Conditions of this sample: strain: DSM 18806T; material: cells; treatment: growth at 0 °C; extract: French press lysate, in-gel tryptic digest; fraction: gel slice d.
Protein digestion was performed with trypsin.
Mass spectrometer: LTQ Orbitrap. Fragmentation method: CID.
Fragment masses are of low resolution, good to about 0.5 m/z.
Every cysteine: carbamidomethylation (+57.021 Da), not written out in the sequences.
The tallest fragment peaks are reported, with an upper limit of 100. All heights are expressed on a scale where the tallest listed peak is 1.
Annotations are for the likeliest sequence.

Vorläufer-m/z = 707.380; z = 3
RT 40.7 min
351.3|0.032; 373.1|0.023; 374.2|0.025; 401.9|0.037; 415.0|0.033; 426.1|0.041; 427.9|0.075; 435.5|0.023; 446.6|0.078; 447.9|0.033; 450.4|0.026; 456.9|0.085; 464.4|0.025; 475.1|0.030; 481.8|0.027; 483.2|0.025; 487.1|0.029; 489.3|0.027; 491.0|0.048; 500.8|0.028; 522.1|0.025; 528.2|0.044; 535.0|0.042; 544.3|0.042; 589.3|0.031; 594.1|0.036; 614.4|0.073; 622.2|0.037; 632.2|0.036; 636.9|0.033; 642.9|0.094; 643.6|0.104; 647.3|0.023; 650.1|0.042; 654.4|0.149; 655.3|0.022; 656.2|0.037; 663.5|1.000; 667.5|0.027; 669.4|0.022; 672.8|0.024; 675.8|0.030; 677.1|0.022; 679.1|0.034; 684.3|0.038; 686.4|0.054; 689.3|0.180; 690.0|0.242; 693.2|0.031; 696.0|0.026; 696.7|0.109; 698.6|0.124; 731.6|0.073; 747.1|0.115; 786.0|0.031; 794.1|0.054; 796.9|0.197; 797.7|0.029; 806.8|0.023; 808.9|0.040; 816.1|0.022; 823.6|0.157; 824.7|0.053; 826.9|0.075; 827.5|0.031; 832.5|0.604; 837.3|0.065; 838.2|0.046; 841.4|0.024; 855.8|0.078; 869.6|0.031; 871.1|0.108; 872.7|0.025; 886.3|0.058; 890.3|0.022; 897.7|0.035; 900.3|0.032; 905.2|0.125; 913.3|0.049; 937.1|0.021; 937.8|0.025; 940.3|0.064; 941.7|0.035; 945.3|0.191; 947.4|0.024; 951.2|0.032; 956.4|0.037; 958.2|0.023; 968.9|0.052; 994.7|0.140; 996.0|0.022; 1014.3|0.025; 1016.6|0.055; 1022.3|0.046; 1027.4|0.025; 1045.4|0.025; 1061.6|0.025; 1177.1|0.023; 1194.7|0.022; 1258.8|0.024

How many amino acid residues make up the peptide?
A total of 18 residues.

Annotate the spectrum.
456.9 y4, 528.2 y5 +A, 940.3 y9, 690.0 y12^2 +YM(+15.99)K, 747.1 y13^2 +N, 905.2 b7, 696.7 b11^2, 796.9 b13^2 +SL, 832.5 b14^2 +A, 945.3 b16^2 +PE, 994.7 b17^2 +V, 663.5 b17^3, 823.6 b14-H2O^2 or b14-NH3^2

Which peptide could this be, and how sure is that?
{"ELRDNNYM(+15.99)KIVSLAPEVL": 0.99}

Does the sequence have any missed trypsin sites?
2 found, after R3 and K9.